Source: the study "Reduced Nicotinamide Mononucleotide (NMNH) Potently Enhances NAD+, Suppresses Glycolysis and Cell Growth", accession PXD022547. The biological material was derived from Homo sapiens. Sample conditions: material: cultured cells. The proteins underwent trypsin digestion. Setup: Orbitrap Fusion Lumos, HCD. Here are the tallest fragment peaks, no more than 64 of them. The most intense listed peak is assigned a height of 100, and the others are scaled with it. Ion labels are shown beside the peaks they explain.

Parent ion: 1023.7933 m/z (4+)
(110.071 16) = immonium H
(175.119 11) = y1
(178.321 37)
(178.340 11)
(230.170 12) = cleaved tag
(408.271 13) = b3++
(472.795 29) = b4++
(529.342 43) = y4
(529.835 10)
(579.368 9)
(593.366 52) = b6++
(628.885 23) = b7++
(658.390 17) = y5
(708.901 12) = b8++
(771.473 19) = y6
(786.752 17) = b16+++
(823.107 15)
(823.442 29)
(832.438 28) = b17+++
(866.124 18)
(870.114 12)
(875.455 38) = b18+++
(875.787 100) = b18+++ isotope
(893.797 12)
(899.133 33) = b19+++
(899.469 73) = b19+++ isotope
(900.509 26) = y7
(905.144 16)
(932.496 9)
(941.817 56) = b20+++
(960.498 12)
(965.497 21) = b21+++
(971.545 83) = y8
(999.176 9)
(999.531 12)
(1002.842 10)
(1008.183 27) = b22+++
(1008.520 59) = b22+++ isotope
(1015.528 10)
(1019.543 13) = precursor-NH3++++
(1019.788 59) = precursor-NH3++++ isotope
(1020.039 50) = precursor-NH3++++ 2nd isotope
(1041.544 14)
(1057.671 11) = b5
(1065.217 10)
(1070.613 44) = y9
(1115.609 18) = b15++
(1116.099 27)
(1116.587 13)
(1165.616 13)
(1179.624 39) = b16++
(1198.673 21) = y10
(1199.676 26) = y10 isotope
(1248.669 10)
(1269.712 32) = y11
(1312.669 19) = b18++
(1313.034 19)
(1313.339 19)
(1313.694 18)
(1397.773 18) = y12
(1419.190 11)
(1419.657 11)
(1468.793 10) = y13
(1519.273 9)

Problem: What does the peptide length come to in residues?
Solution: The peptide has 31 residues.

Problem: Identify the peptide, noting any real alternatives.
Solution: (tmt)-K(tmt)VEELQAC(cam)VETARQEQHEAQAQVAELELQLR (confidence 99%)

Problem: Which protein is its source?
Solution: Nuclear mitotic apparatus protein 1 (NUMA1, Q14980), residues 651 to 681.

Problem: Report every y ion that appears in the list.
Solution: y1, y4, y5, y6, y7, y8, y9, y10, y11, y12 and y13.